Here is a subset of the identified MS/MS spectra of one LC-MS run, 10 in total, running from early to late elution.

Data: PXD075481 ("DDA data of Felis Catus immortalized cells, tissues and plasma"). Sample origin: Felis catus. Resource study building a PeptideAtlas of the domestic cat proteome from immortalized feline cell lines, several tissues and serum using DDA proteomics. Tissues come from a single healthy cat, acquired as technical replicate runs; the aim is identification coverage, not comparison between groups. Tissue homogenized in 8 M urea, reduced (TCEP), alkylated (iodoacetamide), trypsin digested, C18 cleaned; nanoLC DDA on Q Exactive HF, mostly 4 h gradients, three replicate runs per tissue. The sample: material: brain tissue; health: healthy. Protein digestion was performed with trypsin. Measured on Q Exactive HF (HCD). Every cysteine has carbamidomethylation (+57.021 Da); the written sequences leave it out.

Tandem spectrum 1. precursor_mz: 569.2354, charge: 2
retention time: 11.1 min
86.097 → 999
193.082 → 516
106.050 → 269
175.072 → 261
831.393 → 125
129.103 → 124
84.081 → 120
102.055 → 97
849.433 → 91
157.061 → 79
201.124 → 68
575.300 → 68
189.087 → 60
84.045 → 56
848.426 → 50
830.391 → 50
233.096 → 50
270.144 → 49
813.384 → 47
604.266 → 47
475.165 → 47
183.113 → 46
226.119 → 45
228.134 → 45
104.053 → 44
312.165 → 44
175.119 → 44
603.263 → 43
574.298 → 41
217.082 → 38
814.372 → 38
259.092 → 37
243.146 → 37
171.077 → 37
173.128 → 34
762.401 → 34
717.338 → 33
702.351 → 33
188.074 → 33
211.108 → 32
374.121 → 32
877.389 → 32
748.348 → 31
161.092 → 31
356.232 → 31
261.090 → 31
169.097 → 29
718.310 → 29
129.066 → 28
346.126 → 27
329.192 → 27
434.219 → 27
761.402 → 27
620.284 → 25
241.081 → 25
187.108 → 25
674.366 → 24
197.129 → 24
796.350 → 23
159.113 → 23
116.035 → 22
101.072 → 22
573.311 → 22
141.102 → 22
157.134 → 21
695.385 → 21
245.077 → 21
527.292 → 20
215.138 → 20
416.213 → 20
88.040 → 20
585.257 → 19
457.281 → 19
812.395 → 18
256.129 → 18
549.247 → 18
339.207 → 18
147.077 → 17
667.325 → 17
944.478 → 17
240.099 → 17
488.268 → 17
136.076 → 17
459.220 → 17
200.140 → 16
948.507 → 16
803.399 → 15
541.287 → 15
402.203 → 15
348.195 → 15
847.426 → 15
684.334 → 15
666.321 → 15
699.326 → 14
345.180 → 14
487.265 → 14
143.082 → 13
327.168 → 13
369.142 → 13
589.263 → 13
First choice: MEEQADQMR
Confidence in the match: 90%
Molecular formula: C43H72N14O18S2
Backbone bonds with an ion: 6 of 8
Protein: Apolipoprotein E (NOP53, A0ABI7Y5R7)
Organism: Felis catus
Neutral mass: 1136.456 Da
Residues the ladder does not order: M1-E2, Q7-M8
Fragment matches: 84.045 -> immonium E-H2O; 88.040 -> immonium D; 101.072 -> immonium Q; 102.055 -> immonium E; 104.053 -> immonium M; 175.119 -> y1; 233.096 -> a2; 261.090 -> b2; 434.219 -> y3; 549.247 -> y4; 603.263 -> y5-NH3; 620.284 -> y5; 748.348 -> y6; 877.389 -> y7
Likely also present: TSVSSVSASPGR [z=2] - 189.087 -> b2; 329.192 -> y3; 487.265 -> y5; 574.298 -> y6; 847.426 -> y9

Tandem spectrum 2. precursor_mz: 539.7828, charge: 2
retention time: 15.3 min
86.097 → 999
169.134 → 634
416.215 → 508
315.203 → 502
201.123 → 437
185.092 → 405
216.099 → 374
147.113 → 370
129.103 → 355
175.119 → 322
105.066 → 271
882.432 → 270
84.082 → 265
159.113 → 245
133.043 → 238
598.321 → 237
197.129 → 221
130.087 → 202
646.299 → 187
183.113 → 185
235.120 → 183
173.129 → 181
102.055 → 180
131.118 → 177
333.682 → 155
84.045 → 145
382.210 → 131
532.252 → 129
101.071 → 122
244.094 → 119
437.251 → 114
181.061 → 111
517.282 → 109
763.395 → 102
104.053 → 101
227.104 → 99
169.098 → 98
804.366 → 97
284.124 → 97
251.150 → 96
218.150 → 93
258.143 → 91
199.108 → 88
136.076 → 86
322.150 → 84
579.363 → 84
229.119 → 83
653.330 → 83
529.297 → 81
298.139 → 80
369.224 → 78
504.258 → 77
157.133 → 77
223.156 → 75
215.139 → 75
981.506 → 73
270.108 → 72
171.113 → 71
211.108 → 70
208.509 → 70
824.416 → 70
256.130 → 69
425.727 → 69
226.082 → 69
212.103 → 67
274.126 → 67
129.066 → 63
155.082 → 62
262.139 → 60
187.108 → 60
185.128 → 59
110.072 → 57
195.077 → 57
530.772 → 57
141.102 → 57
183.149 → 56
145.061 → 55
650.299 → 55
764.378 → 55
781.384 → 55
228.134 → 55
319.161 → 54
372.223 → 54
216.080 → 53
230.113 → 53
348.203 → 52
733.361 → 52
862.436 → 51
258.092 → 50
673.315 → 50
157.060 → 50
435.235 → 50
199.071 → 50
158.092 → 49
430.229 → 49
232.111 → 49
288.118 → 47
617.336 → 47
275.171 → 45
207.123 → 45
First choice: EVSPHIPGDK
Confidence in the match: 99%
Molecular formula: C47H75N13O16
Backbone bonds with an ion: 8 of 9
Protein: Microtubule-associated protein (MAP2, A0ABI7YUH5)
Organism: Felis catus
Neutral mass: 1077.551 Da
Residues the ladder does not order: E1-V2
Fragment matches: 84.045 -> immonium E-H2O; 84.082 -> immonium K-NH3; 86.097 -> immonium L/I; 102.055 -> a1; 110.072 -> immonium H; 129.103 -> y1-H2O; 130.087 -> y1-NH3; 147.113 -> y1; 201.123 -> a2; 211.108 -> b2-H2O; 229.119 -> b2; 262.139 -> y2; 270.108 -> PGD internal; 298.139 -> b3-H2O; 319.161 -> y3; 322.150 -> SPH internal; 333.682 -> y6++; 348.203 -> PHI internal; 382.210 -> y7++; 416.215 -> y4; 425.727 -> y8++; 435.235 -> SPHI internal; 529.297 -> y5; 530.772 -> precursor-H2O++; 532.252 -> b5-H2O

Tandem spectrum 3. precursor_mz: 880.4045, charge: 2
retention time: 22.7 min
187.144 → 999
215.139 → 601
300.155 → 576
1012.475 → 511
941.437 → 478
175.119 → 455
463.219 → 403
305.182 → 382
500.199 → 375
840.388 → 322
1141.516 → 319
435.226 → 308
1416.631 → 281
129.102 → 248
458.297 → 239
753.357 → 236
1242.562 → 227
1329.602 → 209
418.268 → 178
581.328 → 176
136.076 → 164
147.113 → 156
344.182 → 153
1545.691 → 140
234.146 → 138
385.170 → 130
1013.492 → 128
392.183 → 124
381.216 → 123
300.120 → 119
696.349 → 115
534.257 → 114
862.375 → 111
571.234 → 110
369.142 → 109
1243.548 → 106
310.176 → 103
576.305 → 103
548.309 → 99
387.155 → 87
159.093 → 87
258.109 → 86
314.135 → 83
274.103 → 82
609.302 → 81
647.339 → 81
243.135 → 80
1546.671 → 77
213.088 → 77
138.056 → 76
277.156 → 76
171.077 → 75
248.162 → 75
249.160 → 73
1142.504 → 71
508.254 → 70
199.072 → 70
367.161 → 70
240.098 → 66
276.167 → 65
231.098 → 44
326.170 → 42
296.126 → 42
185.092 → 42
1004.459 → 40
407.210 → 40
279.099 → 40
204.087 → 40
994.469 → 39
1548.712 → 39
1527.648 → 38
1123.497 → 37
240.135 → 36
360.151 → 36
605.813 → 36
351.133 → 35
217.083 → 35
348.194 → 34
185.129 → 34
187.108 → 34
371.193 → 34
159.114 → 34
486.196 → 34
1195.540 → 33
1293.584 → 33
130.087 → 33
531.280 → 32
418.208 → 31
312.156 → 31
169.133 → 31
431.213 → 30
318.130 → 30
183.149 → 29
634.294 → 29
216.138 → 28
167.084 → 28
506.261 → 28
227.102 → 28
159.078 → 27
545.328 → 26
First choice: TLESSTEATSGSTTMTR
Confidence in the match: 99%
Molecular formula: C68H118N20O32S
Backbone bonds with an ion: 14 of 16
Protein: Nuclear receptor coactivator 7 (NCOA7, A0ABI7XWM1)
Organism: Felis catus
Neutral mass: 1758.794 Da
Residues the ladder does not order: T1-L2, G11-S12
Fragment matches: 175.119 -> y1; 187.144 -> a2; 199.072 -> ES-H2O internal; 213.088 -> TE-H2O internal; 215.139 -> b2; 217.083 -> ES internal; 231.098 -> TE internal; 243.135 -> LE internal; 276.167 -> y2; 300.120 -> STE-H2O internal; 318.130 -> STE internal; 326.170 -> b3-H2O; 344.182 -> b3; 407.210 -> y3; 431.213 -> b4; 508.254 -> y4; 609.302 -> y5; 753.357 -> y7; 840.388 -> y8; 941.437 -> y9; 994.469 -> y10-H2O; 1012.475 -> y10; 1123.497 -> y11-H2O; 1141.516 -> y11; 1242.562 -> y12; 1329.602 -> y13; 1416.631 -> y14

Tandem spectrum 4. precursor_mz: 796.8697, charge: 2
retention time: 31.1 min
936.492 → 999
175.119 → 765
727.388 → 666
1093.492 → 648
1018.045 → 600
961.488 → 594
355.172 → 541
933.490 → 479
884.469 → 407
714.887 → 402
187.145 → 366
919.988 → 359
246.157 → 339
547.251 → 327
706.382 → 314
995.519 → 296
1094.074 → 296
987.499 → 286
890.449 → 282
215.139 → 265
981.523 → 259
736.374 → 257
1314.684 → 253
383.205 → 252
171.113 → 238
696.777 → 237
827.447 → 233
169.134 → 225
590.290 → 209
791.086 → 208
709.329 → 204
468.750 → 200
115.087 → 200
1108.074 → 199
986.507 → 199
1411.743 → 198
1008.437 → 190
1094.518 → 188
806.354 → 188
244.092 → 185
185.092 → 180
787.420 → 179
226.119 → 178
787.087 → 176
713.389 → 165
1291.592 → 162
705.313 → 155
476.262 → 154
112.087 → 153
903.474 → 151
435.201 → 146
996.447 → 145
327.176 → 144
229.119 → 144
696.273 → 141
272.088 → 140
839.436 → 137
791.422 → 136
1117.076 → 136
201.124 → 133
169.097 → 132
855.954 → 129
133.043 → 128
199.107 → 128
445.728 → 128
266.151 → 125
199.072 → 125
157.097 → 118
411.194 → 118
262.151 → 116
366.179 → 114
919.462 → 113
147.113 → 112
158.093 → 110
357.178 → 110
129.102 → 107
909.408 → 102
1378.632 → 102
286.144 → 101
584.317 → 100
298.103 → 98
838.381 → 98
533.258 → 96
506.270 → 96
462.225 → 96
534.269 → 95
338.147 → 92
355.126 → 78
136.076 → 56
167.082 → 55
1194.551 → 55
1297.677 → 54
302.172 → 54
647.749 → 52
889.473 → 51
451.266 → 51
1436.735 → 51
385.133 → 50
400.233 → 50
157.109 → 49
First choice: TLSPTPSAEGYQDAR
Confidence in the match: 90%
Molecular formula: C67H105N19O26
Backbone bonds with an ion: 10 of 14
Protein: Actin binding LIM protein 1 (ABLIM1, A0ABI7WTD5)
Organism: Felis catus
Neutral mass: 1591.725 Da
Residues the ladder does not order: T1-L2, G10-D13
Fragment matches: 112.087 -> immonium R-NH3; 136.076 -> immonium Y; 157.109 -> y1-H2O; 158.093 -> y1-NH3; 175.119 -> y1; 187.145 -> a2; 215.139 -> b2; 246.157 -> y2; 302.172 -> b3; 547.251 -> y10++; 709.329 -> y6; 838.381 -> y7; 909.408 -> y8; 996.447 -> y9; 1093.492 -> y10; 1194.551 -> y11; 1291.592 -> y12; 1378.632 -> y13
Likely also present: VEQDLAMGTDAEGEK [z=2] - 147.113 -> y1; 229.119 -> b2; 357.178 -> b3; 462.225 -> y4; 533.258 -> y5; 806.354 -> y8; 1008.437 -> y10

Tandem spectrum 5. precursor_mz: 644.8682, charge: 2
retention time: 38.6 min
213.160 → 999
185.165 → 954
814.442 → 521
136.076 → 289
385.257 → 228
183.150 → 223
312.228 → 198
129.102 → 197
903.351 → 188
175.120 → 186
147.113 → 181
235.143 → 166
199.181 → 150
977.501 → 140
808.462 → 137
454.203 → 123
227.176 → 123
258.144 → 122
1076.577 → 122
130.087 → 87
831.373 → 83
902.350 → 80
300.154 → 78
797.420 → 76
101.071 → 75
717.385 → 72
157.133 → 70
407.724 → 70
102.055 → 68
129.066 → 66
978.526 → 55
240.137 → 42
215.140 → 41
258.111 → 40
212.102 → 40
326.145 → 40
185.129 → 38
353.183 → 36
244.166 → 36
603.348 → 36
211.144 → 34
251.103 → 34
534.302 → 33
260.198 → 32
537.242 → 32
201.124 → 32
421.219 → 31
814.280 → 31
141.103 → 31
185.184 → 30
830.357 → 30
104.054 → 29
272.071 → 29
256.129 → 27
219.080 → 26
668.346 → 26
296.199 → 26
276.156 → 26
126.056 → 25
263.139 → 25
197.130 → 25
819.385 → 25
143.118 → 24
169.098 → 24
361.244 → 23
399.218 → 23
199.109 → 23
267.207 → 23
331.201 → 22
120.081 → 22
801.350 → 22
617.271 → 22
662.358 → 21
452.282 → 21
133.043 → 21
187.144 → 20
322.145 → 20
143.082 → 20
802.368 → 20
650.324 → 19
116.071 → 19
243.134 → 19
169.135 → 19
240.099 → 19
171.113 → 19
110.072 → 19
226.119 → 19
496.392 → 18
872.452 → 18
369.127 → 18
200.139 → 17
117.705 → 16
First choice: VIVYPNNQTLK
Confidence in the match: 99%
Molecular formula: C59H97N15O17
Backbone bonds with an ion: 8 of 10
Protein: tRNA(His) guanylyltransferase (THG1L, A0ABI7WTE6)
Organism: Felis catus
Neutral mass: 1287.722 Da
Residues the ladder does not order: V1-I2, N7-Q8
Fragment matches: 101.071 -> immonium Q; 129.102 -> y1-H2O; 130.087 -> y1-NH3; 136.076 -> immonium Y; 147.113 -> y1; 185.165 -> a2; 187.144 -> TL-CO internal; 197.130 -> TL-H2O internal; 212.102 -> PN internal; 213.160 -> b2; 215.140 -> TL internal; 235.143 -> VY-CO internal; 260.198 -> y2; 263.139 -> VY internal; 312.228 -> b3; 326.145 -> PNN internal; 361.244 -> y3; 407.724 -> y7++; 454.203 -> PNNQ internal; 603.348 -> y5; 717.385 -> y6; 797.420 -> y7-NH3; 814.442 -> y7; 977.501 -> y8; 1076.577 -> y9

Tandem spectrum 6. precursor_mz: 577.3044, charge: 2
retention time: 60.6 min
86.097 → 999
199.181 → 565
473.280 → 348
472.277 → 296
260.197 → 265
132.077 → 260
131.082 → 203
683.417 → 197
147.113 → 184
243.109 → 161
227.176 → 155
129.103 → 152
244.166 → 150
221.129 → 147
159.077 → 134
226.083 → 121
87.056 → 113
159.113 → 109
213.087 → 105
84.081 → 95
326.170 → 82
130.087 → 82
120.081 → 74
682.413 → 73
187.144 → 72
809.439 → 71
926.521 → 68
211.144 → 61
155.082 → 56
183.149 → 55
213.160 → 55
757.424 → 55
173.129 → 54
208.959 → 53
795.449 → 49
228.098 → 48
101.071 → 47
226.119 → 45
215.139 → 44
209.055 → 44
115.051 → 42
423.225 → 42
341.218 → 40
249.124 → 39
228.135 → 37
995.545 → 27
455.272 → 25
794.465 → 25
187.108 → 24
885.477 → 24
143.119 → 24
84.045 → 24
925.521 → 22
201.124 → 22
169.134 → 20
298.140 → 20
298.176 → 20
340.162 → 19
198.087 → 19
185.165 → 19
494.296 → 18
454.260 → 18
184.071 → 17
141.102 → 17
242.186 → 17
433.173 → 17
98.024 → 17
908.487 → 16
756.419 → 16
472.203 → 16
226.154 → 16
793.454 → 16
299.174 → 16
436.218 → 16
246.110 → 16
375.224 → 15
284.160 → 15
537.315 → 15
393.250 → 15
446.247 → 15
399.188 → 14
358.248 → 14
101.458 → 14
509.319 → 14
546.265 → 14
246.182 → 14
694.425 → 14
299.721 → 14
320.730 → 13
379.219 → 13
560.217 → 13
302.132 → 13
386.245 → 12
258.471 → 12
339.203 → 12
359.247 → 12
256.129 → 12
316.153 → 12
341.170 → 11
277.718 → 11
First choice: SASVDSLTFVK
Confidence in the match: 99%
Molecular formula: C51H84N12O18
Backbone bonds with an ion: 8 of 10
Protein: Choline/carnitine acyltransferase domain-containing protein (CRAT, A0ABI7XV32)
Organism: Felis catus
Neutral mass: 1152.594 Da
Residues the ladder does not order: S1-A2, S6-L7
Fragment matches: 84.081 -> immonium K-NH3; 86.097 -> immonium L/I; 120.081 -> immonium F; 129.103 -> y1-H2O; 130.087 -> y1-NH3; 131.082 -> a2; 147.113 -> y1; 159.077 -> b2; 228.098 -> b3-H2O; 246.110 -> b3; 246.182 -> y2; 298.140 -> DSL-H2O internal; 316.153 -> DSL internal; 339.203 -> y6-NH3++; 393.250 -> y3; 446.247 -> y8-NH3++; 494.296 -> y4; 694.425 -> y6; 809.439 -> y7; 995.545 -> y9
Likely also present: LINQPLPDLK [z=2] - 227.176 -> b2; 260.197 -> y2; 341.218 -> b3; 375.224 -> y3; 472.277 -> y4; 682.413 -> y6

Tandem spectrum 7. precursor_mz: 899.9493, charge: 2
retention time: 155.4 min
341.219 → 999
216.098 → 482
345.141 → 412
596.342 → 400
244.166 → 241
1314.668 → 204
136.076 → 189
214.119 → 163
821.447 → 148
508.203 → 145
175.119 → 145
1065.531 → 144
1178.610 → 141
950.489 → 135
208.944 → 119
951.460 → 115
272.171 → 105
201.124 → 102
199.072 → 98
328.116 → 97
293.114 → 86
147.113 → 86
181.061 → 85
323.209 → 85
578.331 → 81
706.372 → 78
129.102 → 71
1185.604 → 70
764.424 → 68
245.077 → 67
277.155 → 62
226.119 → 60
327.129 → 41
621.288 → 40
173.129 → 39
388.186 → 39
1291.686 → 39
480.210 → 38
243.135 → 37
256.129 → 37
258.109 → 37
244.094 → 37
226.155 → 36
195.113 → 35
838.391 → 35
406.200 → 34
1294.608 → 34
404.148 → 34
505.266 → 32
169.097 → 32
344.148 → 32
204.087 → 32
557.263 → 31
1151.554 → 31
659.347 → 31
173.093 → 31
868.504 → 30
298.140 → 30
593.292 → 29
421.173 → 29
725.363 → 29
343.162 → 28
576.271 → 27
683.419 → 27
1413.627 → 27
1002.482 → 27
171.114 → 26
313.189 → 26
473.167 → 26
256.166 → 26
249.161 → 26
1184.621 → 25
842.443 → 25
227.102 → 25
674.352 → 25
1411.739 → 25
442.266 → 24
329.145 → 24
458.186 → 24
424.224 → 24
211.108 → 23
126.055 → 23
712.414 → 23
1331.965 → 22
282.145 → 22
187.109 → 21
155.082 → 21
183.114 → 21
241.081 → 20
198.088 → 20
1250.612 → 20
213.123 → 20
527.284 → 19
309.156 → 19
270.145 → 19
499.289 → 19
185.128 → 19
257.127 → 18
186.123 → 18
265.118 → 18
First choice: SQEYLLDEGPAPGTPPK
Confidence in the match: 99%
Molecular formula: C80H123N19O28
Backbone bonds with an ion: 14 of 16
Protein: CASK interacting protein 1 (CASKIN1, A0ABI7WDZ1)
Organism: Felis catus
Neutral mass: 1797.884 Da
Residues the ladder does not order: S1-Q2, P10-A11
Fragment matches: 129.102 -> y1-H2O; 136.076 -> immonium Y; 147.113 -> y1; 155.082 -> GP internal; 169.097 -> PA internal; 195.113 -> PP internal; 198.088 -> b2-H2O; 199.072 -> b2-NH3; 216.098 -> b2; 226.119 -> GPA internal; 226.155 -> y2-H2O; 244.166 -> y2; 245.077 -> DE internal; 249.161 -> YL-CO internal; 256.129 -> PGT internal; 258.109 -> QE internal; 265.118 -> EY-CO internal; 277.155 -> YL internal; 293.114 -> EY internal; 323.209 -> y3-H2O; 327.129 -> b3-H2O; 328.116 -> b3-NH3; 341.219 -> y3; 345.141 -> b3; 388.186 -> EYL-H2O internal; 406.200 -> EYL internal; 421.173 -> QEY internal; 442.266 -> y4; 480.210 -> a4; 499.289 -> y5; 505.266 -> YLLD internal; 508.203 -> b4; 578.331 -> y6-H2O; 593.292 -> a5; 596.342 -> y6; 621.288 -> b5; 764.424 -> y8; 821.447 -> y9; 950.489 -> y10; 1065.531 -> y11; 1178.610 -> y12; 1291.686 -> y13

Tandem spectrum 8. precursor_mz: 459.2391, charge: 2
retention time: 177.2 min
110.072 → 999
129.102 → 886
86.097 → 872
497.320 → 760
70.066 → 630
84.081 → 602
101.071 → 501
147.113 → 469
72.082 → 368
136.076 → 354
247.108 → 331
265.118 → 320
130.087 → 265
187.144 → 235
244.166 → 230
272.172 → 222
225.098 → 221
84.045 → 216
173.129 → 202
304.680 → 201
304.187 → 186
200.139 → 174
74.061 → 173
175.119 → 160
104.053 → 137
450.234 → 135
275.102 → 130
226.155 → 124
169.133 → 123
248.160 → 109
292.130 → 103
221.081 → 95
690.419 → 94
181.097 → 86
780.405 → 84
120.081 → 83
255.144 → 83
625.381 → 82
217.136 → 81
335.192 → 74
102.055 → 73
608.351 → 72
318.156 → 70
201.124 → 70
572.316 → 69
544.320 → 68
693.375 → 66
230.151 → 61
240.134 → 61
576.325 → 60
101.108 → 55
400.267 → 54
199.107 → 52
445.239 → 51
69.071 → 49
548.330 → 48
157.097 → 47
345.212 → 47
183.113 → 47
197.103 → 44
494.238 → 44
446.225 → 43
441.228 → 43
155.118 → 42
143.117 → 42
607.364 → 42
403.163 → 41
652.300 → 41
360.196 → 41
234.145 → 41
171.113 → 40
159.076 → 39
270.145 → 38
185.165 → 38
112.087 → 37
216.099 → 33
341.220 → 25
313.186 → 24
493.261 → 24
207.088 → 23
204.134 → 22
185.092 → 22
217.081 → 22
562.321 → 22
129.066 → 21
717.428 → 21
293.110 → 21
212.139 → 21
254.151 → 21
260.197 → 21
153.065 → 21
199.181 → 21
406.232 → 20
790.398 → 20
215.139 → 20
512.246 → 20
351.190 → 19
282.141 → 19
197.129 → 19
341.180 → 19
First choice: HSSLSASTK
Confidence in the match: 99%
Molecular formula: C37H64N12O15
Backbone bonds with an ion: 7 of 8
Protein: Ankyrin 2 (ANK2, A0ABI7Y0V4)
Organism: Felis catus
Neutral mass: 916.464 Da
Residues the ladder does not order: S3-L4
Fragment matches: 74.061 -> immonium T; 84.081 -> immonium K-NH3; 86.097 -> immonium L/I; 101.108 -> immonium K; 110.072 -> immonium H; 129.102 -> y1-H2O; 130.087 -> y1-NH3; 147.113 -> y1; 197.103 -> a2; 207.088 -> b2-H2O; 225.098 -> b2; 230.151 -> y2-H2O; 248.160 -> y2; 335.192 -> y3; 406.232 -> y4; 450.234 -> precursor-H2O++; 493.261 -> y5; 494.238 -> b5-H2O; 512.246 -> b5; 652.300 -> b7-H2O; 693.375 -> y7; 780.405 -> y8

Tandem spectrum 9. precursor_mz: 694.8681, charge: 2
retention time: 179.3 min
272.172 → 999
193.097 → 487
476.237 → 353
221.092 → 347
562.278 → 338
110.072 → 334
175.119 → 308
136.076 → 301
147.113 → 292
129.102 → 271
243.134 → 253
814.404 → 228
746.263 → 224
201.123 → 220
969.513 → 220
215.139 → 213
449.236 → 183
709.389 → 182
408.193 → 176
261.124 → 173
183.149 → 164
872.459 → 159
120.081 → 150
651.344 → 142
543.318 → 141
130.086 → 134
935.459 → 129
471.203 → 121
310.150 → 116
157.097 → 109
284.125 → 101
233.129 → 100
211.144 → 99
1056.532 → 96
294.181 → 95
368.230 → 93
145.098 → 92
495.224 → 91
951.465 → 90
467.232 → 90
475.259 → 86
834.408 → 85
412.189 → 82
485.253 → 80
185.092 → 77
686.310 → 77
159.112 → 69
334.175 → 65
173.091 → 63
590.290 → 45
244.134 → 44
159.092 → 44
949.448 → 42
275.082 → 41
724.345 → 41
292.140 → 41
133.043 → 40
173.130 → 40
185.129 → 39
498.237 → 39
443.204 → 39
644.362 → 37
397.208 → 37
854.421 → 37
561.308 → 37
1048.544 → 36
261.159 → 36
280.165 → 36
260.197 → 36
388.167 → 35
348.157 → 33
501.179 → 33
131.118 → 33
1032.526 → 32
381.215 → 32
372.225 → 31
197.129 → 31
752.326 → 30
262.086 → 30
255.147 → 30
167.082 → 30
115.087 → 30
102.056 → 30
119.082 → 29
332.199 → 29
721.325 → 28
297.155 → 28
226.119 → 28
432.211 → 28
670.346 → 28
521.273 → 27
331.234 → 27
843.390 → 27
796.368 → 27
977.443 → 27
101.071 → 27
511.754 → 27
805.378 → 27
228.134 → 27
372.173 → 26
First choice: VGSPLTLMDAQTR
Confidence in the match: 90%
Molecular formula: C58H101N17O20S
Backbone bonds with an ion: 9 of 12
Protein: Plakophilin 4 (PKP4, A0ABI7YIQ3)
Organism: Felis catus
Neutral mass: 1387.722 Da
Residues the ladder does not order: V1-G2, A10-T12
Fragment matches: 101.071 -> immonium Q; 129.102 -> a2; 157.097 -> b2; 175.119 -> y1; 226.119 -> b3-H2O; 244.134 -> b3; 475.259 -> y4; 590.290 -> y5; 721.325 -> y6; 834.408 -> y7; 935.459 -> y8; 1048.544 -> y9
Likely also present: GYISPYFINTSK [z=2] - 147.113 -> y1; 221.092 -> b2; 334.175 -> b3; 449.236 -> y4; 709.389 -> y6; 1056.532 -> y9

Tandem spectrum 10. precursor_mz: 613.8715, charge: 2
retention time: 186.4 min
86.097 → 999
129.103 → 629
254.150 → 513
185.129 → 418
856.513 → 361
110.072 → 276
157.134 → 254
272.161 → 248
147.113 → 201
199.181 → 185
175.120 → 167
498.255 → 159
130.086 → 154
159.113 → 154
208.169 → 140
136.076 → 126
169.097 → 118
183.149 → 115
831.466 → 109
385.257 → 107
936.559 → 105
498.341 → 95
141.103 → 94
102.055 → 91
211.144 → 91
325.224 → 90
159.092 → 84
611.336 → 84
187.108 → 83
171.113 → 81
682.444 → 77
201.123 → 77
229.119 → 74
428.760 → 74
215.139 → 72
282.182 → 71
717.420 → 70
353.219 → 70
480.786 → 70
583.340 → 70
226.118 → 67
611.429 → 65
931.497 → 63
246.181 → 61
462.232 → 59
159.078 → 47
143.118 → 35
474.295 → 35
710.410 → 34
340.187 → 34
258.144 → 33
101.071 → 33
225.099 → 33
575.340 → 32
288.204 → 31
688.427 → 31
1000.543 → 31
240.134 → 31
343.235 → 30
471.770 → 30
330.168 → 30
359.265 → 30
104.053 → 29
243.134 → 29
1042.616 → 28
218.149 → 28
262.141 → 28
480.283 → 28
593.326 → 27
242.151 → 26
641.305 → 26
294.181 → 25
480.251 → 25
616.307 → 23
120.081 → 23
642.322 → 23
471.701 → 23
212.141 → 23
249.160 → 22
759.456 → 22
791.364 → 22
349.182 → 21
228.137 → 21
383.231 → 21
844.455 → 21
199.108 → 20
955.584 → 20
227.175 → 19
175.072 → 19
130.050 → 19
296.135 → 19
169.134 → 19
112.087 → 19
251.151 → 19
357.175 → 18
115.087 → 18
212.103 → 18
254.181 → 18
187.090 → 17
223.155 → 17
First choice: IASVPALTDLVK
Confidence in the match: 99%
Molecular formula: C56H99N13O17
Backbone bonds with an ion: 10 of 11
Protein: SH3 and multiple ankyrin repeat domains 2 (SHANK2, A0ABI7W471)
Organism: Felis catus
Neutral mass: 1225.728 Da
Residues the ladder does not order: I1-A2
Fragment matches: 86.097 -> immonium L/I; 129.103 -> y1-H2O; 130.086 -> y1-NH3; 141.103 -> PA-CO internal; 147.113 -> y1; 157.134 -> a2; 159.078 -> AS internal; 159.113 -> SV-CO internal; 169.097 -> PA internal; 185.129 -> b2; 187.108 -> SV internal; 201.123 -> DL-CO internal; 215.139 -> LT internal; 229.119 -> DL internal; 240.134 -> ASV-H2O internal; 246.181 -> y2; 254.150 -> b3-H2O; 258.144 -> ASV internal; 272.161 -> b3; 282.182 -> PAL internal; 330.168 -> LTD internal; 353.219 -> b4-H2O; 359.265 -> y3; 383.231 -> PALT internal; 428.760 -> y8++; 474.295 -> y4; 498.255 -> PALTD internal; 575.340 -> y5; 611.336 -> PALTDL internal; 688.427 -> y6; 759.456 -> y7; 856.513 -> y8; 955.584 -> y9; 1042.616 -> y10